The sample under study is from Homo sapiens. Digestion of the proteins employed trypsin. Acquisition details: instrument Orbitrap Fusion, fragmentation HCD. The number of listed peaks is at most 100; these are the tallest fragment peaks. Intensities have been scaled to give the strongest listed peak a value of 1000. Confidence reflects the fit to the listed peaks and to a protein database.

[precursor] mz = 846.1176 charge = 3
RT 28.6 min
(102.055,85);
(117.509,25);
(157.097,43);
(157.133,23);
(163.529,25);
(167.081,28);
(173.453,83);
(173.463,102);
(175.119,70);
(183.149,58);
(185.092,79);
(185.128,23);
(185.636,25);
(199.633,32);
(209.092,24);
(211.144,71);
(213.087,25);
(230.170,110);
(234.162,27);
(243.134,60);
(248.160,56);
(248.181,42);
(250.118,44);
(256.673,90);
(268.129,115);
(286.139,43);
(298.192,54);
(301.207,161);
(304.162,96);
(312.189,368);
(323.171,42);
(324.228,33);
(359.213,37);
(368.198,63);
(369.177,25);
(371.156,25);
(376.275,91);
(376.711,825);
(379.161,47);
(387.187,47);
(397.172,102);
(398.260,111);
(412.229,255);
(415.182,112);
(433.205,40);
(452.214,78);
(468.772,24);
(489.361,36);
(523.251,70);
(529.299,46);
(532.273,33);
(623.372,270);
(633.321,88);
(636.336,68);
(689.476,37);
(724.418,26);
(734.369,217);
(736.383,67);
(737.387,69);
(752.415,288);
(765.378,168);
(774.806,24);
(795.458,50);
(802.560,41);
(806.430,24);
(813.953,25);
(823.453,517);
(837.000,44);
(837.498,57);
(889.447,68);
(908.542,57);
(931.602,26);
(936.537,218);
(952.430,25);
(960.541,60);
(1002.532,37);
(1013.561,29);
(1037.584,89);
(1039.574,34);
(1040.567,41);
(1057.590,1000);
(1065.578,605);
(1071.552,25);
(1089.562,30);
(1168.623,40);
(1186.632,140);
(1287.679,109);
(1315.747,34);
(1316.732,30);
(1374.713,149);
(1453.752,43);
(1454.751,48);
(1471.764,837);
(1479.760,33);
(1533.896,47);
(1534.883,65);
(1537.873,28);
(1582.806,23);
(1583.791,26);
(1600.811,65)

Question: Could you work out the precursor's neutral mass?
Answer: Evaluating 3 × (m/z − 1.00728) gives 2535.331 Da.

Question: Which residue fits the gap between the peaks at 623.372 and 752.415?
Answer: Gap of 129.043 observed, consistent with residue mass 129.043 for glutamate (E).

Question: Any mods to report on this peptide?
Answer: Yes, report a TMT 6/10/11-plex tag on the N-terminus.

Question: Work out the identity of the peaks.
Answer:
mz,ion
175.119,y1 +R
304.162,y2 +E
433.205,y3 +E
532.273,y4 +V
633.321,y5 +T
734.369,y6 +T
960.541,y8 +LL
1057.590,y9 +P
529.299,y9^2
1186.632,y10 +E
1287.679,y11 +T
1374.713,y12 +S
1471.764,y13 +P
736.383,y13^2
1600.811,y14 +E
301.207,b1 +[+229.1629]-A
398.260,b2 +P
623.372,b4 +PQ
752.415,b5 +E
823.453,b6 +A
936.537,b7 +L
1065.578,b8 +E
1479.760,b12
1039.574,y9-18
1040.567,y9-17
1168.623,y10-18
1453.752,y13-18
1454.751,y13-17
1582.806,y14-18
1583.791,y14-17
806.430,b6-17
724.418,a5
795.458,a6
908.542,a7
1037.584,a8
157.097,int PS-28
157.133,int AL-28
167.081,int PS-18
183.149,int PL-28
185.092,int PS
185.128,int AL
211.144,int PL
243.134,int LE
268.129,int PST-18
286.139,int PST
323.171,int PPQ
324.228,int PLL
415.182,int EPST
452.214,int PPQE
523.251,int PPQEA
636.336,int PPQEAL
102.055,immonium E
230.170,whole tag

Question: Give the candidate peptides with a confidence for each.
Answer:
* [+229.1629]-APPQEALEPSTEPLLTTVEER (confidence 0.99)

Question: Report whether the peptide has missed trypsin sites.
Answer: No site was missed.